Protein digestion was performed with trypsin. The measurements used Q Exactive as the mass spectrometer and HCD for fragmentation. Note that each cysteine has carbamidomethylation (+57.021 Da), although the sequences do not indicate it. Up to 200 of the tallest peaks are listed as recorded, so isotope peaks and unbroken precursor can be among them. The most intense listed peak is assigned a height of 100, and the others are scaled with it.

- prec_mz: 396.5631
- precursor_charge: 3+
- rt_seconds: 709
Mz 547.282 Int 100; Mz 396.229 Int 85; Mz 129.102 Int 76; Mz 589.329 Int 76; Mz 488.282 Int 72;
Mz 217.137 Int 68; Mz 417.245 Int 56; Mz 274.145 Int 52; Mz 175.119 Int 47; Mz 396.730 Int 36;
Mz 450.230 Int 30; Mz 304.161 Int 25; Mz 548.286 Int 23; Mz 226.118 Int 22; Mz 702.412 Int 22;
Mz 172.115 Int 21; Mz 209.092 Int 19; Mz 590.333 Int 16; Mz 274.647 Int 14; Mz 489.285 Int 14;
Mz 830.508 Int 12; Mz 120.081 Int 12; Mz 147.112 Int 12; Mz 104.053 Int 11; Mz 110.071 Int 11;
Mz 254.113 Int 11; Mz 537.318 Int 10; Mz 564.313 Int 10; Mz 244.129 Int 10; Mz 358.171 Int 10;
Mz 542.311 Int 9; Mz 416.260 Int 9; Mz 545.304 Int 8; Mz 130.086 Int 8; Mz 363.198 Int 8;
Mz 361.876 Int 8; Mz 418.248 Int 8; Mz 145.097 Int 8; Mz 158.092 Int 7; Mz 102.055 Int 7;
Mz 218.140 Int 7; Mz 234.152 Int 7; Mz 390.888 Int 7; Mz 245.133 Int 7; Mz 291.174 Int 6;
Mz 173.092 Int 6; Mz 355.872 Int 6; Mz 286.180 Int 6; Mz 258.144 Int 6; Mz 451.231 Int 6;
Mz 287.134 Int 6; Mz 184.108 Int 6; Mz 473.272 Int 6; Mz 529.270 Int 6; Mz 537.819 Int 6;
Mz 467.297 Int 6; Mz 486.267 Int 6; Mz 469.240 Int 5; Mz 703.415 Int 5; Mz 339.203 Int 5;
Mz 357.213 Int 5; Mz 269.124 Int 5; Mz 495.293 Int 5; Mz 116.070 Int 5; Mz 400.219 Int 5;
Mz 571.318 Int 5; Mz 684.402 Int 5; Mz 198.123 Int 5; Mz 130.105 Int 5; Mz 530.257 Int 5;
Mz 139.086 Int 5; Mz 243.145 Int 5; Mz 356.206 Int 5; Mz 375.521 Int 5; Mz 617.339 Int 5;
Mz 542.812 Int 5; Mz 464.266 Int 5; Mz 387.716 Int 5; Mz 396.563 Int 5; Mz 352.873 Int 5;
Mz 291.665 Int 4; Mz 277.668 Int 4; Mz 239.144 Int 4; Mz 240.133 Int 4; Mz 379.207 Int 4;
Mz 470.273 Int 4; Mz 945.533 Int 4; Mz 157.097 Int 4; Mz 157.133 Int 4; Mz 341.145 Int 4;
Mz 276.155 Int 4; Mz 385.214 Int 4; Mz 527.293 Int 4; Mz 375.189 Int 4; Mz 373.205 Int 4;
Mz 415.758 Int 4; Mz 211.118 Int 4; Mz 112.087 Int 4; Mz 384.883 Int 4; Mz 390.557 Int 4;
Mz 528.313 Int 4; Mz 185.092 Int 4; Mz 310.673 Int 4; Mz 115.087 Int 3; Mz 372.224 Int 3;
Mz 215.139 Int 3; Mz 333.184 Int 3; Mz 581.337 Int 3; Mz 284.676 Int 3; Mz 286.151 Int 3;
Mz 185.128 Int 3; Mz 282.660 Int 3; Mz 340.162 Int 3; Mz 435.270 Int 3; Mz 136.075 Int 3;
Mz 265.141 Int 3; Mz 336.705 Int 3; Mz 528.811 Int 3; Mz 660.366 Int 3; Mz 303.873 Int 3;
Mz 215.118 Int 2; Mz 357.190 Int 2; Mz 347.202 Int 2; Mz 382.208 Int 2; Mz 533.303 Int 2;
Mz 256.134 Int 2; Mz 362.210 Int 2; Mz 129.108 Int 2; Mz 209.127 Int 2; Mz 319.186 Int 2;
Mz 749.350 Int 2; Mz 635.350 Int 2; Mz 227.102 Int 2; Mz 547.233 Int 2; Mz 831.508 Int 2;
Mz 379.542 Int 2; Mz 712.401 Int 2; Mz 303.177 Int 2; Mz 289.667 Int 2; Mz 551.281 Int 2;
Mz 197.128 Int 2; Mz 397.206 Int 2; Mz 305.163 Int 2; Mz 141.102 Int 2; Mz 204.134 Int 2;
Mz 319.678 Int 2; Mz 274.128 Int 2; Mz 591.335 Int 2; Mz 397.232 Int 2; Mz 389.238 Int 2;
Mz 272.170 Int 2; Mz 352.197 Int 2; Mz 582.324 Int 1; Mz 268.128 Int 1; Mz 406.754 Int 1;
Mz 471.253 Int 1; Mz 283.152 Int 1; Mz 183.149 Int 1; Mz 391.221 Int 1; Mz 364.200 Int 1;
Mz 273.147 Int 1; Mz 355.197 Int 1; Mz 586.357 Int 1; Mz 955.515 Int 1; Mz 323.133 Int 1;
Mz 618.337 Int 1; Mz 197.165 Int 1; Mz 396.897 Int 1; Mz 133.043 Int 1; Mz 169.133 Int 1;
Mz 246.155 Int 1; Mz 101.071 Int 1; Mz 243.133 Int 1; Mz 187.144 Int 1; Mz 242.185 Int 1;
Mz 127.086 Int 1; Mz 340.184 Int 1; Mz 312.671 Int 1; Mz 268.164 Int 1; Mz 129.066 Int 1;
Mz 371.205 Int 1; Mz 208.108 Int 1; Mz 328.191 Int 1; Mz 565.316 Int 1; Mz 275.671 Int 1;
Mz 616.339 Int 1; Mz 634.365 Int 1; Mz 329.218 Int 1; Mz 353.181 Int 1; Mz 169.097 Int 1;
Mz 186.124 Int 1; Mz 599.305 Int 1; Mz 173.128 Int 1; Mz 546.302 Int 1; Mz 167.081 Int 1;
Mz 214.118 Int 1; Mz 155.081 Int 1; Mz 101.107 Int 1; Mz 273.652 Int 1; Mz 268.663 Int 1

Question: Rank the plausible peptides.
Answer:
1. NKDKLTALER 99%

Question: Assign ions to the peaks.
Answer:
- 589.329: y5
- 488.282: y4
- 417.245: y3
- 175.119: y1
- 304.161: y2
- 226.118: b2-17
- 702.412: y6
- 590.333: y5+i
- 489.285: y4+i
- 830.508: y7
- 537.318: y9^2
- 358.171: b3
- 418.248: y3+i
- 158.092: y1-17
- 102.055: E immonium
- 390.888: precursor-17^3
- 291.174: b5-18^2
- 287.134: y2-17
- 473.272: y8^2
- 537.819: y9^2+i
- 486.267: b4
- 469.240: b4-17
- 703.415: y6+i
- 357.213: internal DKL
- 400.219: y3-17
- 571.318: y5-18
- 684.402: y6-18
- 243.145: b2
- 464.266: y8-18^2
- 396.563: precursor^3
- 291.665: b5-17^2
- 470.273: y4-18
- 945.533: y8
- 341.145: b3-17
- 415.758: y7^2
- 112.087: R-17 immonium
- 390.557: precursor-18^3
- 528.313: y9-18^2
- 372.224: internal KDK
- 581.337: b5-18
- 286.151: y2-18
- 340.162: b3-18
- 528.811: y9-18^2+i
- 209.127: y3^2
- 831.508: y7+i
- 305.163: y2+i
- 591.335: y5+2i
- 397.232: precursor^3+2i
- 582.324: b5-17
- 406.754: y7-18^2
- 471.253: y4-17
- 391.221: precursor-17^3+i
- 396.897: precursor^3+i
- 101.107: K immonium

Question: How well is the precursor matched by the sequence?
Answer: The computed m/z is 396.5629; the error is therefore +0.4 ppm.

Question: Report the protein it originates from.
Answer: Serine/threonine/tyrosine-interacting-like protein 2 (STYXL2, Q5VZP5), residues 537 to 546.